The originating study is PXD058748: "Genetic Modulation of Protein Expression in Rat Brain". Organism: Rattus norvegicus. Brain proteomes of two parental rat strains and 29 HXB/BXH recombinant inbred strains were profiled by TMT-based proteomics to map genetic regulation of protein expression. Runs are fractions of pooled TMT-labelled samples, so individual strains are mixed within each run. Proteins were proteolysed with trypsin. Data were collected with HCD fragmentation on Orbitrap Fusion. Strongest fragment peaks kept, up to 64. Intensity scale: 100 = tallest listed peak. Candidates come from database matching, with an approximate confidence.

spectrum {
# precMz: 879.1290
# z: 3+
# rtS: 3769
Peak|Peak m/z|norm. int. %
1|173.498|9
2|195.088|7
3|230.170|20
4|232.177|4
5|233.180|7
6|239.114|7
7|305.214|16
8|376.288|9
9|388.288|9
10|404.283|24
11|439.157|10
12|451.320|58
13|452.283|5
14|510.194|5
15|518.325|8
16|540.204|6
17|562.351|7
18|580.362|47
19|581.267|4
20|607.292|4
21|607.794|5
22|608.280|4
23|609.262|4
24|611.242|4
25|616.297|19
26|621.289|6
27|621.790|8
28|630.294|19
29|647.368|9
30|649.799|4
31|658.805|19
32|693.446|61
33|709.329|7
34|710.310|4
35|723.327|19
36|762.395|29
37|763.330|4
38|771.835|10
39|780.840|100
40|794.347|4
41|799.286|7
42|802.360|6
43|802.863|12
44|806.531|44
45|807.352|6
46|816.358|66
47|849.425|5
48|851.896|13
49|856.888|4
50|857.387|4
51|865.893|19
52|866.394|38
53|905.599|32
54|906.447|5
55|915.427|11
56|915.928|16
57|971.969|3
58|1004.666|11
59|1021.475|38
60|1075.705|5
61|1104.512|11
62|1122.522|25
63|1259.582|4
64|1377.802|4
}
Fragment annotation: 451.320 = y1 +K[TMTpro], 580.362 = y2 +E, 693.446 = y3 +L, 806.531 = y4 +I, 905.599 = y5 +V, 1004.666 = y6 +V, 1075.705 = y7 +A, 404.283 = b1 +[TMTpro]-V, 518.325 = b2 +N, 647.368 = b3 +E, 762.395 = b4 +D, 849.425 = b5 +S, 906.447 = b6 +G, 1021.475 = b7 +D, 1122.522 = b8 +T, 1259.582 = b9 +H, 630.294 = b9 2+, 658.805 = b10 2+ +G, 723.327 = b11 2+ +E, 780.840 = b12 2+ +D, 816.358 = b13 2+ +A, 865.893 = b14 2+ +V, 915.427 = b15 2+ +V, 971.969 = b16 2+ +I, 562.351 = y2-H2O, 1104.512 = b8-H2O, 621.289 = b9-H2O 2+, 649.799 = b10-H2O 2+, 771.835 = b12-H2O 2+, 807.352 = b13-H2O 2+, 856.888 = b14-H2O 2+, 857.387 = b14-NH3 2+, 376.288 = a1, 195.088 = internal-HG, 239.114 = internal-TH, 439.157 = internal-HGED, 305.214 = whole tag, 621.790 = b9-H2O 2+ isotope, 866.394 = b14 2+ isotope, 915.928 = b15 2+ isotope
Proposed sequence: [TMTpro]-VNEDSGDTHGEDAVVILEK[TMTpro]
Chance of being right: 0.99
Could also be: none in contention
PTMs: a TMTpro tag on the N-terminus and a TMTpro tag on K19; Molecular formula: C100[13C]14H185N25[15N]4O41; Calculated mass: 2634.3634 Da; Matched intensity: 83%; Bonds covered: 18 of 18; Observed mass: 2634.365 Da; Stretches of unproven order: none